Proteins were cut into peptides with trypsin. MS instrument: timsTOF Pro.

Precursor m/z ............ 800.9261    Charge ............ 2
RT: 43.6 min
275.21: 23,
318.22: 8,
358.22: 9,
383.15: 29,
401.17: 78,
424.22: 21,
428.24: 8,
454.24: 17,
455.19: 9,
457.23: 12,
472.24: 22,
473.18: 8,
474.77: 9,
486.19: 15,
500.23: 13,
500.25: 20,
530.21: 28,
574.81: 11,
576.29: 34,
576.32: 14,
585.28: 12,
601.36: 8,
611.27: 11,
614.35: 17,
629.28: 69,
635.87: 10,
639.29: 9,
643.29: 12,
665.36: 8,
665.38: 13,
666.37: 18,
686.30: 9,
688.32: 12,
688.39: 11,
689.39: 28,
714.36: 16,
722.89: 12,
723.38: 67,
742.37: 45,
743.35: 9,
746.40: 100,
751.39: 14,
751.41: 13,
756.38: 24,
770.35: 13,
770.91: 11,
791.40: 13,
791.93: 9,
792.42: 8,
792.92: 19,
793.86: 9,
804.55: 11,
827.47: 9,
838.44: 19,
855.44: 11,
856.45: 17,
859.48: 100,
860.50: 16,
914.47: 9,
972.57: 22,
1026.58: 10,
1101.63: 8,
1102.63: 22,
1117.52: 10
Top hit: VGDEVEILGLGEDKK - confident, 99%
Modified residues: none
Calculated mass: 1599.8356 Da
Share of listed intensity explained: 50%
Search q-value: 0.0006
Precursor neutral mass: 1599.838 Da
Specificity: one end was not made by the enzyme
Fragment annotation:
275.21 → y2
383.15 → b4-H2O
401.17 → b4
473.18 → DEVE internal
500.23 → b5
576.29 → y5
611.27 → b6-H2O
629.28 → b6
665.36 → y12^2
689.39 → y6
714.36 → y13-NH3^2
722.89 → y13^2
742.37 → b7
746.40 → y7
751.39 → y14^2
791.93 → precursor-H2O^2
792.42 → precursor-NH3^2
855.44 → b8
859.48 → y8
972.57 → y9
1101.63 → y10